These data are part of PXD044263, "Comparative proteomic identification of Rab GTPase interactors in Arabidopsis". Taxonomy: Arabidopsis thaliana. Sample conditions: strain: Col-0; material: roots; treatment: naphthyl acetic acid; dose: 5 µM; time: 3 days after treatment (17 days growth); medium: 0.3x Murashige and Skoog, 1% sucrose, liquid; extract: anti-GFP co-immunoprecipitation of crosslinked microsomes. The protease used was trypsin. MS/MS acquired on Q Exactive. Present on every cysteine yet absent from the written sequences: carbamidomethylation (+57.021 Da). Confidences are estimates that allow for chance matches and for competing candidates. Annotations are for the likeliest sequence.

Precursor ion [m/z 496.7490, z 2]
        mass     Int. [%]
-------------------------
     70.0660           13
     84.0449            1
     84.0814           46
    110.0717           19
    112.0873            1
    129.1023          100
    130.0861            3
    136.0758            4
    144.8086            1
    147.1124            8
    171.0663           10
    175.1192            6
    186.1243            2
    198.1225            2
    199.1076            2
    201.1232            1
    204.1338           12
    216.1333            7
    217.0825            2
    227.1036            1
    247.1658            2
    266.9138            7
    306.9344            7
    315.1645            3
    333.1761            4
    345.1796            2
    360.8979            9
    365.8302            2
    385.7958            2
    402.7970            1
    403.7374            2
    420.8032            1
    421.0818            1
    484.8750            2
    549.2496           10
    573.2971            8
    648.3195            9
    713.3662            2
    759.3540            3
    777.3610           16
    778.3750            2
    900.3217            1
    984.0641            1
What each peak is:
147.11 y_1 +K
204.13 y_2 +G
333.18 y_3 +E
549.25 y_5 +SE
648.32 y_6 +V
777.36 y_7 +E
216.13 b_2 +SK
345.18 b_3 +E
129.10 y_1-H2O
130.09 y_1-NH3
186.12 y_2-H2O
315.16 y_3-H2O
759.35 y_7-H2O
198.12 b_2-H2O
199.11 b_2-NH3
84.04 E-H2O immonium
84.08 K-NH3 immonium
Proposed sequence: SKEVSEEGK
Certainty: 0.99
Mods: none
Share of listed intensity explained: 68%
Bonds covered: 6 of 8
Residues whose order the peaks leave open: S1-K2, S5-E6